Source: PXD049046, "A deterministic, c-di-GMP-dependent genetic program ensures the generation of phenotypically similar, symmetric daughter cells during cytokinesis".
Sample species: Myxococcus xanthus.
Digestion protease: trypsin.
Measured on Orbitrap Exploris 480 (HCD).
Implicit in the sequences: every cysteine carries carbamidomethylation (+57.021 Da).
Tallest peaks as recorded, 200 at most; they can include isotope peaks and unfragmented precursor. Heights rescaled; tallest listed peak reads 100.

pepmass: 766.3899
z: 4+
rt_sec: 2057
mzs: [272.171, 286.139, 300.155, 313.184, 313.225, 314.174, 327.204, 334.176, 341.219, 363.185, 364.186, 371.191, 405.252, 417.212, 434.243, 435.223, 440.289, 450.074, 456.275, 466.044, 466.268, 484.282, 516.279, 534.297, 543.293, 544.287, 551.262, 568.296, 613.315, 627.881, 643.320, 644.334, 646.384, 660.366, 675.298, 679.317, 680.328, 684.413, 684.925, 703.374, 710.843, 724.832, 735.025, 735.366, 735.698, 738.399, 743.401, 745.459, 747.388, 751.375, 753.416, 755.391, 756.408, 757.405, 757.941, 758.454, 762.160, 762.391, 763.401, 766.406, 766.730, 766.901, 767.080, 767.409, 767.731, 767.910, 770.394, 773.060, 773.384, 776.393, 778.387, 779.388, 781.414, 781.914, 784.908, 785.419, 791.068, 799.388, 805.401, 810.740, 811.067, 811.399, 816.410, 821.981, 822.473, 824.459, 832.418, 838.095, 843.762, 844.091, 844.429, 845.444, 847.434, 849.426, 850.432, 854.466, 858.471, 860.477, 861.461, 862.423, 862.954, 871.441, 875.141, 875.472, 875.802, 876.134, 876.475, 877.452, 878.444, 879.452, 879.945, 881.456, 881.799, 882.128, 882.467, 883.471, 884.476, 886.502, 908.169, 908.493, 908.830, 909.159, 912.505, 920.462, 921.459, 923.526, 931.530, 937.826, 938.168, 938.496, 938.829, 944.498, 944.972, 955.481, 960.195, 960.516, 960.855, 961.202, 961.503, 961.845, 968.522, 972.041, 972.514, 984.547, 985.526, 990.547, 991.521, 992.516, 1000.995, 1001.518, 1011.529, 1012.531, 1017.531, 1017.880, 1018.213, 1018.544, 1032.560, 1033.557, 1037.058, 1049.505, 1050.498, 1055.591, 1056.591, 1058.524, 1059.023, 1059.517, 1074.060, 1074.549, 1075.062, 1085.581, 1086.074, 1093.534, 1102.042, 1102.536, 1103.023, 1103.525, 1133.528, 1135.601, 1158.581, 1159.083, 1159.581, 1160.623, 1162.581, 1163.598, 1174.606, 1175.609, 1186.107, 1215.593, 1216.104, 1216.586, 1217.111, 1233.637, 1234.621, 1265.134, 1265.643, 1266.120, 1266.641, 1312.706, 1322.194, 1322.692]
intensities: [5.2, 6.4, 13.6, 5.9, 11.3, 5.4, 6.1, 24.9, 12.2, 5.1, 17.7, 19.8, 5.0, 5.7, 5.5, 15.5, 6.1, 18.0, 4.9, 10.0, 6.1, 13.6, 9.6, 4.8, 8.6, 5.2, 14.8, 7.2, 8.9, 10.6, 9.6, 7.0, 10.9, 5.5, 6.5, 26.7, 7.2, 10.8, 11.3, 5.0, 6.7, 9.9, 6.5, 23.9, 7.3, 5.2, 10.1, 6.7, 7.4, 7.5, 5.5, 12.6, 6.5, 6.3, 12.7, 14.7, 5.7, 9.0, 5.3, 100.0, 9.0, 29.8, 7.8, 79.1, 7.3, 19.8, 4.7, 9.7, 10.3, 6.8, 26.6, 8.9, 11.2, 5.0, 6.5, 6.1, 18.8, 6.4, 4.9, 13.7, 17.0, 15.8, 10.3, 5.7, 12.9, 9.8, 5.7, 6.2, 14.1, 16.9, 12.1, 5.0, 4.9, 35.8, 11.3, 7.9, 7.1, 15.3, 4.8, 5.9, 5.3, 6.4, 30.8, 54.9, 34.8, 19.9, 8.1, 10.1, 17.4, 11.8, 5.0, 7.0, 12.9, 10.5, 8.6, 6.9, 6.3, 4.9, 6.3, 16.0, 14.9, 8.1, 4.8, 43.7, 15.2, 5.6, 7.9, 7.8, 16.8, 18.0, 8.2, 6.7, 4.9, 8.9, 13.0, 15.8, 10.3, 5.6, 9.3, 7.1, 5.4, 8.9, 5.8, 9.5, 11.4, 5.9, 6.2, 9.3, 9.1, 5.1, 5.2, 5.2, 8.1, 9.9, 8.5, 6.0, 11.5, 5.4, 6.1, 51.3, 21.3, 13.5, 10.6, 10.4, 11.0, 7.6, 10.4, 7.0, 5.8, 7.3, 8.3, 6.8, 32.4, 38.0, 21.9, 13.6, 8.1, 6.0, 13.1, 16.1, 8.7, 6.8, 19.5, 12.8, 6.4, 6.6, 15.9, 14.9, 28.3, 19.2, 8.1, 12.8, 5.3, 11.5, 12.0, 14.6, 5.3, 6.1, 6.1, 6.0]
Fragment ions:
y19-18^2 1049.505
b21^2 iso1 1102.536
b21^2 1102.042
y22^2 iso1 1216.104
int. VYA 334.176
int. LEQ 371.191
b3 364.186
y22^3 iso1 811.067
y23^3 iso1 844.091
y21^2 iso1 1159.083
y22^3 iso2 811.399
b4 435.223
b8 860.477
y22^2 1215.593
y23^3 843.762
y22^3 810.740
y21^2 1158.581
y23^3 iso2 844.429
y23^2 iso1 1265.643
y23^2 1265.134
y9 1032.560
y19^2 iso1 1059.023
y5 646.384
y19^2 1058.524
b5-18 516.279
y18^2 1000.995
y21^2 iso2 1159.581
y10-18^2 543.293
y8 931.530
y19^2 iso2 1059.517
y14^2 747.388
y10-18 1085.581
b14-18^2 776.393
b21-17^2 1093.534
y11 1160.623
y6 745.459
b11 1175.609
y20^3 735.025
y16-17^2 871.441
int. ADV 286.139
int. VNL 327.204
y8^2 466.268
int. VVN 313.184
b4-18 417.212
y9 iso1 1033.557
y15^3 544.287
b5 534.297
Suggested sequence: TVYAVVNLSDLEQHFDAGATADVETLRK
Certainty: 99%
Molecular formula: C134H212N36O46 | Theoretical neutral mass: 3061.5356 Da | Mass error: -1.7 ppm | Explained intensity: 25% | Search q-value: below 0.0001 | Precursor neutral mass: 3061.530 Da